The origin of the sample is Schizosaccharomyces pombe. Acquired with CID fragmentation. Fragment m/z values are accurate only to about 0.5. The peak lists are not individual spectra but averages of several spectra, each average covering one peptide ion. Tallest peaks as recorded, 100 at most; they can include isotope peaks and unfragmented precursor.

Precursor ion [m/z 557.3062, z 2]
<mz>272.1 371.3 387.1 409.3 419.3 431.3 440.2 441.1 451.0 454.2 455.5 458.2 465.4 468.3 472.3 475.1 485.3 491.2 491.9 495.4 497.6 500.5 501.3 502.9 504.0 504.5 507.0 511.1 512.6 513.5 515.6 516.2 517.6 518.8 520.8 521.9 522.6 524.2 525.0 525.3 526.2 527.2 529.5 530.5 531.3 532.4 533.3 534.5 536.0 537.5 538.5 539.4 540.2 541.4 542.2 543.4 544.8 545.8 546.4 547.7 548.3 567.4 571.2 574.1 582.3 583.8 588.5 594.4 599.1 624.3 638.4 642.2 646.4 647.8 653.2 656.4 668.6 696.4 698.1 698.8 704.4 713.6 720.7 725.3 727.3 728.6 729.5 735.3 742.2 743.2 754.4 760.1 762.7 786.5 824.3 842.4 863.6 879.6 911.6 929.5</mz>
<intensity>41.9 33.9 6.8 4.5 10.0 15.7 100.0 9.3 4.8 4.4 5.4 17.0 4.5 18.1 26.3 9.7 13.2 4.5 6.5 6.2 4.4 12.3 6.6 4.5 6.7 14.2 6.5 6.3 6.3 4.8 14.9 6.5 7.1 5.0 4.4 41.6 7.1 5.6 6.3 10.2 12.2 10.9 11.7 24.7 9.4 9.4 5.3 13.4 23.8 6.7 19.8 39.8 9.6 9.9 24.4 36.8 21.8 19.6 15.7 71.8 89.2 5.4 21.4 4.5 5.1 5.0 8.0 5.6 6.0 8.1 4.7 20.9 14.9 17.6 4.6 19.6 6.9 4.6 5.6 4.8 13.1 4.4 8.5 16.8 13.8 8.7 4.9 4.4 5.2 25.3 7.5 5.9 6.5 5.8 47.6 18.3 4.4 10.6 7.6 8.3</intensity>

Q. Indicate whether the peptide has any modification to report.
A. Negative.

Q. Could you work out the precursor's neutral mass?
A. 1112.598 Da, where the mass equals 2 times (m/z − 1.00728).

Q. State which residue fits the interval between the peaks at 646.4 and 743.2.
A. The match is proline (P): gap 96.8, residue mass 97.1.

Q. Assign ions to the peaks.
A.
* 272.1 = y2
* 371.3 = y3
* 468.3 = y4
* 567.4 = y5
* 879.6 = y8
* 440.2 = y8(2+)
* 521.9 = y9(2+)
* 646.4 = b6
* 743.2 = b7
* 842.4 = b8
* 725.3 = b7-18
* 548.3 = prec-18(2+)

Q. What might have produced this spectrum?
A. AYPNTVPVPR (prob. 99%)